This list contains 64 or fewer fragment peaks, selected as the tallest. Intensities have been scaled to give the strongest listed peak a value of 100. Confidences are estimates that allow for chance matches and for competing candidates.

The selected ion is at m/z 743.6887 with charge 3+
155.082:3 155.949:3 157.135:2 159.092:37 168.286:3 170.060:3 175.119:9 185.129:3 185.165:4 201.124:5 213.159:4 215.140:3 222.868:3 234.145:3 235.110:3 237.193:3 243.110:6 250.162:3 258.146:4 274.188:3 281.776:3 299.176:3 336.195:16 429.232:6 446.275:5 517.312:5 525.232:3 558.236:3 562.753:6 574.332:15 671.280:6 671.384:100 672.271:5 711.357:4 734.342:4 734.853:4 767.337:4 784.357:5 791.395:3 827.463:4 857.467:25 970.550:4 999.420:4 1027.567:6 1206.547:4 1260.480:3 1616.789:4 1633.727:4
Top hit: NQQDGQLEDSSGLWPGAGTIR - near certain
Modifications: none
Chemical formula: C93H145N29O35
Matched intensity: 71%
Backbone bonds with an ion: 11 of 20
Protein: GDP-mannose pyrophosphorylase A (GMPPA, A0A3Q1LUY6)
Species: Bos taurus
Stretches of unproven order: N1-Q2, Q3-Q6, E8-S11, G18-I20
Labelled peaks: 175.119: y1 +R | 446.275: y4 +GTI | 517.312: y5 +A | 574.332: y6 +G | 671.384: y7 +P | 336.195: y7²⁺ | 857.467: y8 +W | 429.232: y8²⁺ | 970.550: y9 +L | 1027.567: y10 +G | 243.110: b2 +NQ | 671.280: b6 | 784.357: b7 +L | 767.337: b7-NH3 | 155.082: internal PG | 215.140: internal TI | 258.146: internal SGL | 159.092: immonium W

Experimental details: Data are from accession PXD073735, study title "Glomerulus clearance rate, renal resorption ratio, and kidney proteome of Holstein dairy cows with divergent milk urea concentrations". The specimen is from Bos taurus. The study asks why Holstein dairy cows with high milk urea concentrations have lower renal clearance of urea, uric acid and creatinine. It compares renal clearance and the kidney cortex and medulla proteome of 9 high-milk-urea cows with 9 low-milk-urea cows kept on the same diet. Recorded for this sample: strain: German Holstein; material: kidney cortex and medulla; medium: total mixed ration, 15% crude protein. Enzymatic digestion was performed using trypsin. Mass spectrometer: Q Exactive HF.